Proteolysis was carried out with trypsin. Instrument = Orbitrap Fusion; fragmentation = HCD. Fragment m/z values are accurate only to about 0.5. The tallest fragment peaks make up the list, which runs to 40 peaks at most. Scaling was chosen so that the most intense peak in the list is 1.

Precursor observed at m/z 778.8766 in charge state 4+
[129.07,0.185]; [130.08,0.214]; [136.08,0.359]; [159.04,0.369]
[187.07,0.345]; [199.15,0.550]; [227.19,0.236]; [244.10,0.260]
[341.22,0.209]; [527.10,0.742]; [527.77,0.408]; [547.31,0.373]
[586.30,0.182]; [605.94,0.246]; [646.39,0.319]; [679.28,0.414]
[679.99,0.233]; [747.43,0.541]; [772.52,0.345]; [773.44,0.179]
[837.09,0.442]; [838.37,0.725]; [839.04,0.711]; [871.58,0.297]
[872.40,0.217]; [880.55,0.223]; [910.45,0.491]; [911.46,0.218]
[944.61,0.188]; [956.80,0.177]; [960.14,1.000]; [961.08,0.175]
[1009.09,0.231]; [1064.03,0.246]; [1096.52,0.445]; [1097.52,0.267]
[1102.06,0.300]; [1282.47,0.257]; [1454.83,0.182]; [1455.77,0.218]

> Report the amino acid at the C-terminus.
Lysine (K)

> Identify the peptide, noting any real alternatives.
1) TRAAGEKPENGVFWESAGEGEYTVADITK, very high, 99%

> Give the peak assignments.
ion	m/z
y5	547.31
y6	646.39
y7	747.43
y8	910.45
y10	1096.52
y12	1282.47
b6	586.30
b10²⁺	527.77
b12²⁺	605.94
b13²⁺	679.28
b14²⁺	772.52
b15²⁺	837.09
b16²⁺	880.55
b18²⁺	944.61
b19²⁺	1009.09
b21²⁺	1102.06
y1-H2O	129.07
b16-H2O²⁺	871.58
Y immonium	136.08
W immonium	159.04
y8+i	911.46
y10+i	1097.52